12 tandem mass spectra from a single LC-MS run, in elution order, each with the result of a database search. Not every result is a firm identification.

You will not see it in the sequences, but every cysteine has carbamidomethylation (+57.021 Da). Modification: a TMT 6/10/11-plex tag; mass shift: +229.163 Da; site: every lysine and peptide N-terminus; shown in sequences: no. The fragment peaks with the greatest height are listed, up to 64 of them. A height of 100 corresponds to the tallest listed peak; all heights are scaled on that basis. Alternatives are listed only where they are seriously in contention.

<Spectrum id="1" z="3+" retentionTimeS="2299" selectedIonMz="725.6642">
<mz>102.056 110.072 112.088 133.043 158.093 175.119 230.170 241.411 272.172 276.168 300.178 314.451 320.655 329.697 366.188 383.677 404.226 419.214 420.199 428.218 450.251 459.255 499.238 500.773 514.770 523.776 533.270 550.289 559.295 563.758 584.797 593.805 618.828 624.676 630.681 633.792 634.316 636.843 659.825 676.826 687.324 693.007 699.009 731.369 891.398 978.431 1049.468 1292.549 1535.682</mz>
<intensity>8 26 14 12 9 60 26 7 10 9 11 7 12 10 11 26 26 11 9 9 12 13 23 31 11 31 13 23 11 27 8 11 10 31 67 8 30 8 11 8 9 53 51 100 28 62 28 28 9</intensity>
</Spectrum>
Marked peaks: y1 = 175.119, y2 = 276.168, y3 = 404.226, y4 = 533.270, y5 = 634.316, y6 = 731.369, y6++ = 366.188, y7 = 891.398, y8 = 978.431, y9 = 1049.468, y11 = 1292.549, y14 = 1535.682, b3++ = 320.655, b7++ = 499.238, b8++ = 563.758, y1-NH3 = 158.093, b4-H3PO4++ = 300.178, b5-H2O++ = 383.677, b7-H3PO4++ = 450.251, b8-H3PO4++ = 514.770, b9-H3PO4++ = 550.289, b10-H3PO4++ = 593.805, b10-H2O++ = 633.792, precursor-H3PO4+++ = 693.007, imm(E) = 102.056, imm(R-NH3) = 112.088, imm(C(cam)) = 133.043, tag ion = 230.170
Possible peptides:
1. S(+79.97)RSGSVNEASCPTEQTR (prob. 0.60)
2. SRS(+79.97)GSVNEASCPTEQTR (prob. 0.40)
These differ only in where the modification sits.
Source protein: Transmembrane protein 151B (Tmem151b, Q68FE7); Position in protein: 484-500

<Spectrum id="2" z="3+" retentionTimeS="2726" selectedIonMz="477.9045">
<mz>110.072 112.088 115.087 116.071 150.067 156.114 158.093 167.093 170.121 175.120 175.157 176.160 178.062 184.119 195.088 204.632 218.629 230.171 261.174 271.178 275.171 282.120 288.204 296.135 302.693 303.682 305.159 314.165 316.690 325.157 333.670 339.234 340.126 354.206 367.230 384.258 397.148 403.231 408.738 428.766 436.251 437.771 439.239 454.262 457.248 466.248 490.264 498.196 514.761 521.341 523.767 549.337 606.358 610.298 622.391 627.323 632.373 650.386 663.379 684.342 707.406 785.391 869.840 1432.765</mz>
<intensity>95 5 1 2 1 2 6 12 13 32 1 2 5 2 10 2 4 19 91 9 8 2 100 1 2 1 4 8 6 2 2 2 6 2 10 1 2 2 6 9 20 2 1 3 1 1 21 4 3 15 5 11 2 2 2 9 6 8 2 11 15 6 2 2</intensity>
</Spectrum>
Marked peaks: y1 = 175.120, y2 = 288.204, y3 = 403.231, y4 = 490.264, y5 = 627.323, y5++ = 314.165, y6 = 684.342, y7 = 785.391, b1 = 367.230, b1++ = 184.119, y1-NH3 = 158.093, y2-NH3 = 271.178, y5-NH3 = 610.298, y5-H2O++ = 305.159, y6-H2O++ = 333.670, b2-H3PO4 = 436.251, b2-H3PO4++ = 218.629, b3-H3PO4 = 549.337, b3-H3PO4++ = 275.171, b4-H3PO4 = 650.386, b5-H3PO4 = 707.406, b5-H3PO4++ = 354.206, b7-H3PO4++ = 466.248, b8-H3PO4++ = 523.767, a1 = 339.234, internal GH-CO = 167.093, internal GH = 195.088, internal GHS = 282.120, internal TGH = 296.135, internal HSD = 340.126, internal GHSD = 397.148, imm(H) = 110.072, imm(R-NH3) = 112.088, tag ion = 230.171
Possible peptides:
1. HS(+79.97)LTGHSDIR (prob. 0.99)
Modified residues: phosphorylation on S2; Explained intensity: 70%; Source protein: Serine/threonine-protein kinase SIK3 (Sik3, Q6P4S6); Position in protein: 1025-1034

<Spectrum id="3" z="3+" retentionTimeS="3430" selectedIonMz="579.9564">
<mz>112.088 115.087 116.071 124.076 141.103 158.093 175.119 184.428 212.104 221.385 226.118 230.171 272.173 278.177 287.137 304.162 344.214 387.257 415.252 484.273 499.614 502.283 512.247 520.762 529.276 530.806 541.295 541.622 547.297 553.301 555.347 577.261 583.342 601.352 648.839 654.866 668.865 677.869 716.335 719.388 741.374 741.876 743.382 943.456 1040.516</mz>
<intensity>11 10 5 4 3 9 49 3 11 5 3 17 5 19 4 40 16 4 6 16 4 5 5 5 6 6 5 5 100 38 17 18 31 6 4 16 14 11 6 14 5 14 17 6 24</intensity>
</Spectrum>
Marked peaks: y1 = 175.119, y2 = 304.162, y5 = 577.261, y9++ = 529.276, b1 = 344.214, b2 = 415.252, y1-NH3 = 158.093, y2-NH3 = 287.137, y6-NH3 = 716.335, y8-NH3 = 943.456, y9-NH3 = 1040.516, y9-NH3++ = 520.762, y12-H3PO4++ = 648.839, b3-H3PO4 = 484.273, b4-H3PO4 = 583.342, b11-H3PO4++ = 668.865, a2 = 387.257, precursor-H3PO4+++ = 547.297, internal PN = 212.104, imm(R-NH3) = 112.088, tag ion = 230.171
Possible peptides:
1. NAS(+79.97)VPNLRGSEER (prob. 0.99)
Modified residues: phosphorylation on S3; Explained intensity: 64%; Source protein: Mitochondrial fission regulator 1-like (Mtfr1l, Q9CWE0); Position in protein: 98-110

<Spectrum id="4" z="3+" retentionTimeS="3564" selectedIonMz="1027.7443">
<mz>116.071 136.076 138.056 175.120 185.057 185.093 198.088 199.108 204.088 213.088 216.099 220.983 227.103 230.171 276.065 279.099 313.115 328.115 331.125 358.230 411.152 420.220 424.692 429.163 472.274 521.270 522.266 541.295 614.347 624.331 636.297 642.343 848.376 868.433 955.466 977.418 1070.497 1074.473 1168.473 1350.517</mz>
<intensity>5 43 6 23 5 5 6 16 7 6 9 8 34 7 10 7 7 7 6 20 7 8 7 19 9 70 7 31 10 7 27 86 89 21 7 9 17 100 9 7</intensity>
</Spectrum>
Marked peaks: y1 = 175.120, y4 = 420.220, y5 = 521.270, y6 = 636.297, y8 = 848.376, y8++ = 424.692, y9 = 977.418, y10 = 1074.473, b1 = 358.230, b2 = 472.274, b8 = 1168.473, b3-H3PO4 = 541.295, b4-H3PO4 = 642.343, b6-H3PO4 = 868.433, b7-H3PO4 = 955.466, b8-H3PO4 = 1070.497, internal DP-CO = 185.093, internal NT-H2O = 198.088, internal TP = 199.108, internal DP = 213.088, internal NT = 216.099, internal PE = 227.103, internal CD = 276.065, internal DY = 279.099, internal DNT-H2O = 313.115, internal PDD = 328.115, internal DNT = 331.125, internal PESD = 429.163, imm(Y) = 136.076, tag ion = 230.171
Possible peptides:
1. QNS(+79.97)TPESDYDNTACDPEPDDTGSTR (prob. 0.65)
2. QNST(+79.97)PESDYDNTACDPEPDDTGSTR (prob. 0.30)
These differ only in where the modification sits.
Source protein: ARF GTPase-activating protein GIT2 (Git2, Q9JLQ2); Position in protein: 533-557

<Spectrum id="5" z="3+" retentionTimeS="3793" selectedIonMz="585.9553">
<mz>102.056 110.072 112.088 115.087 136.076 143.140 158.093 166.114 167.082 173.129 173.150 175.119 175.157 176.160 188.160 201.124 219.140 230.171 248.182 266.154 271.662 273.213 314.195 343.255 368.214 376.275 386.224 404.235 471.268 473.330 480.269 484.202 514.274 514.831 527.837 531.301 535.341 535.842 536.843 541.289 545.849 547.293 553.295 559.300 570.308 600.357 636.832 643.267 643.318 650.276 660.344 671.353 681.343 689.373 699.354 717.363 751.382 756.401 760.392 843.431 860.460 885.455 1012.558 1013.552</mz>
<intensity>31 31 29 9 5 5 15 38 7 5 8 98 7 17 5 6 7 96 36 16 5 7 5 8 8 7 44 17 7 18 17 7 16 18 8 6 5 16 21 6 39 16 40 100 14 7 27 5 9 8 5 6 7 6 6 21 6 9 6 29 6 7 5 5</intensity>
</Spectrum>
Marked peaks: y1 = 175.119, y2++ = 166.114, y4 = 531.301, y4++ = 266.154, y5 = 660.344, y7 = 860.460, y8++ = 480.269, y11++ = 636.832, b2 = 484.202, y1-NH3 = 158.093, y2-NH3 = 314.195, y4-NH3 = 514.274, y5-NH3 = 643.318, y6-NH3 = 756.401, y7-NH3 = 843.431, b2-H3PO4 = 386.224, b4-H3PO4 = 570.308, b4-H2O = 650.276, b5-H3PO4 = 699.354, b7-H3PO4 = 885.455, precursor-H3PO4+++ = 553.295, imm(E) = 102.056, imm(R-NH3) = 112.088, tag ion = 230.171
Possible peptides:
1. SS(+79.97)PSEVSLEAERR (prob. 0.90)
2. S(+79.97)SPSEVSLEAERR (prob. 0.10)
These differ only in where the modification sits.
Modified residues: phosphorylation on S2; Explained intensity: 52%; Source protein: Osmosensitive cation channel TMEM63C (Tmem63c, Q8CBX0); Position in protein: 88-100

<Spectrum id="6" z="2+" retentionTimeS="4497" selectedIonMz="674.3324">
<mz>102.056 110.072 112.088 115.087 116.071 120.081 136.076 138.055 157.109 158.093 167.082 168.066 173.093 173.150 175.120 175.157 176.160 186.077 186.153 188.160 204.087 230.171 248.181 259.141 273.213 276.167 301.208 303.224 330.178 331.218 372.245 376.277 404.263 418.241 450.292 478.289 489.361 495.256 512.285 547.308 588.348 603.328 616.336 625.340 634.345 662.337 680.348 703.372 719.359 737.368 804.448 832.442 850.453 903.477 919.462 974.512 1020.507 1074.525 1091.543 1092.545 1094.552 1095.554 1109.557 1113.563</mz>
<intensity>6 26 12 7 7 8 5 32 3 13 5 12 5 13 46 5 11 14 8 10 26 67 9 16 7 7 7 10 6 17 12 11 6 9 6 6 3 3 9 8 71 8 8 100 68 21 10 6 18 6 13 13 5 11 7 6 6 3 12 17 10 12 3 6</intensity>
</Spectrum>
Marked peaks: y1 = 175.120, y2 = 276.167, y4 = 418.241, y6 = 588.348, y7 = 703.372, b1 = 331.218, b2 = 478.289, y1-H2O = 157.109, y1-NH3 = 158.093, y2-NH3 = 259.141, y3-NH3 = 330.178, y9-H3PO4 = 919.462, b3-H3PO4 = 547.308, b4-H3PO4 = 662.337, b5-H3PO4 = 719.359, b6-H3PO4 = 832.442, b7-H3PO4 = 903.477, b8-H3PO4 = 974.512, a1 = 303.224, a2 = 450.292, precursor-H3PO4++ = 625.340, internal AT = 173.093, imm(R-NH3) = 112.088, imm(F) = 120.081, tag ion = 230.171
Possible peptides:
1. TFS(+79.97)DGLAATR (prob. 0.99)
Modified residues: phosphorylation on S3; Explained intensity: 53%; Source protein: Pleckstrin homology-like domain family B member 1 (Phldb1, Q6PDH0); Position in protein: 429-438

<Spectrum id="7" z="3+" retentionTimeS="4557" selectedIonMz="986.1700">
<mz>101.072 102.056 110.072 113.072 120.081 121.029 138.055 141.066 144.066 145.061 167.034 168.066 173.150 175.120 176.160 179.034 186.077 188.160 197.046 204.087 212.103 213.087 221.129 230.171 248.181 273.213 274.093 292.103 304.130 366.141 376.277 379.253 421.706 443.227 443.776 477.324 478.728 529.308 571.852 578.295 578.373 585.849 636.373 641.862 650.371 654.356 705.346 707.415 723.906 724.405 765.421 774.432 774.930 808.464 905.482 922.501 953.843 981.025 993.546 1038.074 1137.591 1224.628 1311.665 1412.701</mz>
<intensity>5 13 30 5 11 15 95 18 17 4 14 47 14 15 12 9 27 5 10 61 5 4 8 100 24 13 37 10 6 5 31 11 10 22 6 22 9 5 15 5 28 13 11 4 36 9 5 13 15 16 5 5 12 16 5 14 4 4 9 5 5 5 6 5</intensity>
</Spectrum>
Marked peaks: y1 = 376.277, y2 = 477.324, y3 = 578.373, y4 = 707.415, y5 = 808.464, y6 = 922.501, y7 = 993.546, y9 = 1137.591, y10 = 1224.628, y11 = 1311.665, y12 = 1412.701, b6++ = 578.295, y6-NH3 = 905.482, b3-H3PO4++ = 379.253, b4-H3PO4++ = 443.776, b6-H3PO4++ = 529.308, b7-H3PO4++ = 585.849, b8-H3PO4++ = 650.371, b9-H3PO4++ = 723.906, b10-H3PO4++ = 774.432, imm(E) = 102.056, imm(F) = 120.081, tag ion = 230.171, b9-H3PO4++ isotope = 724.405
Possible peptides:
1. T(+79.97)KSENGLEFTSSGSANTETTK (prob. 0.70)
2. TKS(+79.97)ENGLEFTSSGSANTETTK (prob. 0.30)
These differ only in where the modification sits.
Source protein: Non-selective voltage-gated ion channel VDAC1 (Vdac1, Q60932); Position in protein: 46-66

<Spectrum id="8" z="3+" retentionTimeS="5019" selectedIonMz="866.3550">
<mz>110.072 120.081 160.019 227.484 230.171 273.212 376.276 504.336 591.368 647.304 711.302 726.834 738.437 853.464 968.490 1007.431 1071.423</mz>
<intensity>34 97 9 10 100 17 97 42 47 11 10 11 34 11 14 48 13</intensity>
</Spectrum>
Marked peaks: y1 = 376.276, y2 = 504.336, y3 = 591.368, y4 = 738.437, y5 = 853.464, y6 = 968.490, b4 = 711.302, b8 = 1071.423, b4-CH4SO = 647.304, b8-CH4SO = 1007.431, imm(F) = 120.081, tag ion = 230.171
Possible peptides:
1. CSM(+15.99)SSSADFS(+79.97)DEDDFSQK (prob. 0.75)
2. CSM(+15.99)SSS(+79.97)ADFSDEDDFSQK (prob. 0.05)
3. CSM(+15.99)SS(+79.97)SADFSDEDDFSQK (prob. 0.05)
These differ only in where the modification sits.

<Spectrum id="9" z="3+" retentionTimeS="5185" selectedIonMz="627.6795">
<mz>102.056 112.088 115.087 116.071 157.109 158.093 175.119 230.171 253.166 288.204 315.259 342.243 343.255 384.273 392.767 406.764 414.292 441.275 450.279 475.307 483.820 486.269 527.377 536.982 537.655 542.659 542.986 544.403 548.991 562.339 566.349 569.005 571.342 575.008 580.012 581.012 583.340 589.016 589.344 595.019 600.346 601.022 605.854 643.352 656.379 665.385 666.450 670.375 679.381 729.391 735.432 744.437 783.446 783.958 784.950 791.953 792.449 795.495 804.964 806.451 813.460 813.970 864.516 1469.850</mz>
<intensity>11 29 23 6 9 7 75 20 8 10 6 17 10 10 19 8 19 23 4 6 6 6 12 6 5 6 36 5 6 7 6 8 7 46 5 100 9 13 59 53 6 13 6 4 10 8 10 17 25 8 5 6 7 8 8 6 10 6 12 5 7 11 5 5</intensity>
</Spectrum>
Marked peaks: y1 = 175.119, b1 = 343.255, b2 = 414.292, b3 = 527.377, b4++ = 342.243, b5++ = 406.764, y1-H2O = 157.109, y1-NH3 = 158.093, y5-NH3 = 643.352, y8-H3PO4++ = 486.269, b4-NH3 = 666.450, b5-NH3 = 795.495, b6-H3PO4++ = 441.275, b8-H3PO4++ = 562.339, b9-H3PO4++ = 605.854, b10-H3PO4++ = 670.375, b12-H3PO4++ = 804.964, a1 = 315.259, precursor-H3PO4+++ = 595.019, imm(E) = 102.056, imm(R-NH3) = 112.088, tag ion = 230.171
Possible peptides:
1. LAIRES(+79.97)IESEIRR (prob. 0.90)
2. LAIRESIES(+79.97)EIRR (prob. 0.10)
These differ only in where the modification sits.
Modified residues: phosphorylation on S6; Explained intensity: 40%; Source protein: Transitional endoplasmic reticulum ATPase (Vcp, Q01853); Position in protein: 697-709

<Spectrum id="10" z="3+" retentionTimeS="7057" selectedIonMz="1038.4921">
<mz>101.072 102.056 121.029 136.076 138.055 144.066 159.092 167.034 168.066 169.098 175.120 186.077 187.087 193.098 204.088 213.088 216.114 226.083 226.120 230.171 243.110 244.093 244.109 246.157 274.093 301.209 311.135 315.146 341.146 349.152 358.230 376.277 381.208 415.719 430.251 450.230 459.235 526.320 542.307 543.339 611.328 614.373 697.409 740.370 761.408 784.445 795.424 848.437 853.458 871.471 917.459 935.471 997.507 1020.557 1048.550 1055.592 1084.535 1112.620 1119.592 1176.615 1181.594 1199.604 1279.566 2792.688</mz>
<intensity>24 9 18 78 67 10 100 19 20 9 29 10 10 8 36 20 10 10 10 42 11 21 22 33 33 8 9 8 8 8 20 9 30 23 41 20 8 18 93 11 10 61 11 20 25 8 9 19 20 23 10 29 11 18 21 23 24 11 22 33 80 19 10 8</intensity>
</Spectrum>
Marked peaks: y1 = 175.120, y2 = 246.157, y5 = 542.307, y12 = 1279.566, b1 = 301.209, b2 = 430.251, b3 = 543.339, b4 = 614.373, b5 = 761.408, b6 = 848.437, b7 = 935.471, b8 = 1048.550, b9 = 1119.592, b10 = 1176.615, y6-H3PO4 = 611.328, y7-H3PO4 = 740.370, y8-H3PO4 = 853.458, y10-H3PO4 = 997.507, y11-H3PO4 = 1084.535, y12-H3PO4 = 1181.594, b5-CH4SO = 697.409, b6-CH4SO = 784.445, b7-CH4SO = 871.471, b7-H2O = 917.459, b9-CH4SO = 1055.592, b10-CH4SO = 1112.620, a8 = 1020.557, internal PA = 169.098, internal GW-CO = 216.114, internal NE-H2O = 226.083, internal QN = 243.110, internal NE = 244.093, internal GW = 244.109, internal WQ = 315.146, imm(Q) = 101.072, imm(E) = 102.056, imm(W) = 159.092, tag ion = 230.171
Possible peptides:
1. AELAM(+15.99)SSLAGWQNETPSGSLES(+79.97)PAQAR (prob. 0.98)
Modified residues: oxidation on M5 and phosphorylation on S22; Explained intensity: 65%; Source protein: Ankyrin-3 (Ank3, G5E8K5); Position in protein: 1774-1800

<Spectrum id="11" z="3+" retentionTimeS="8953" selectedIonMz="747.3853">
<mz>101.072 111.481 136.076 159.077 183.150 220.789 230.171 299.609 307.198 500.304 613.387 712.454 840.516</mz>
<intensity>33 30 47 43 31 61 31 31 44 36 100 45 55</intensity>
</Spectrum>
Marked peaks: b3 = 500.304, b4 = 613.387, b5 = 712.454, b6 = 840.516, y2-H2O = 159.077, imm(Q) = 101.072, imm(Y) = 136.076, tag ion = 230.171
Possible peptides:
1. AQALVQY(+79.97)LEEPLTQVAAS (prob. 0.45)
2. AQALVQYLEEPLT(+79.97)QVAAS (prob. 0.10)
These differ only in where the modification sits.

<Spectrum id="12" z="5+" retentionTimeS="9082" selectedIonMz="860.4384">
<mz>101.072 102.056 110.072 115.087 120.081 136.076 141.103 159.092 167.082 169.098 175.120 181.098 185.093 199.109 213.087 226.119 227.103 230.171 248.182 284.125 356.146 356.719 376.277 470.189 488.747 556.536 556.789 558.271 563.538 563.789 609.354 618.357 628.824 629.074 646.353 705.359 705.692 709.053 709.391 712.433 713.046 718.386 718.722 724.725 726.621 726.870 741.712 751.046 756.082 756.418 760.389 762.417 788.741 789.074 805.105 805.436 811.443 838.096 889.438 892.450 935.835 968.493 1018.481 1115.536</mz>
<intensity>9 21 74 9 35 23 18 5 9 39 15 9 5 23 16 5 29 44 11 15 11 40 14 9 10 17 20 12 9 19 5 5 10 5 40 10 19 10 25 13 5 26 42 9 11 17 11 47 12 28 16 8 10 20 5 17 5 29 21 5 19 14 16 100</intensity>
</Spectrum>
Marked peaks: y1 = 175.120, y6 = 646.353, y8 = 889.438, y9 = 1018.481, y10 = 1115.536, y10++ = 558.271, b17+++ = 705.359, b18+++ = 751.046, b19+++ = 788.741, b5-H3PO4 = 712.433, b5-H3PO4++ = 356.719, b7-H2O++ = 488.747, b10-H3PO4++ = 609.354, internal PA-CO = 141.103, internal PS-H2O = 167.082, internal PA = 169.098, internal PS = 185.093, internal PE-CO = 199.109, internal DP = 213.087, internal PE = 227.103, internal DPA = 284.125, internal PEE = 356.146, internal PEEN = 470.189, imm(E) = 102.056, imm(H) = 110.072, imm(F) = 120.081, imm(Y) = 136.076, tag ion = 230.171, b17+++ isotope = 705.692, b19+++ isotope = 789.074
Possible peptides:
1. SIRGS(+79.97)PSLHAVLERDEGHLFYIDPAIPEENPSLSSR (prob. 0.80)
2. S(+79.97)IRGSPSLHAVLERDEGHLFYIDPAIPEENPSLSSR (prob. 0.10)
These differ only in where the modification sits.
Source protein: Diacylglycerol lipase-alpha (Dagla, Q6WQJ1); Position in protein: 804-839

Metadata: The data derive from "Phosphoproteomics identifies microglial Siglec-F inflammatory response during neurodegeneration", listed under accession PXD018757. The sample was sourced from Mus musculus. The sample: method: TMT labelled, phosphopeptide enrichment, LC-MS/MS. Digestion of the proteins employed trypsin. Note that fragmentation was by HCD.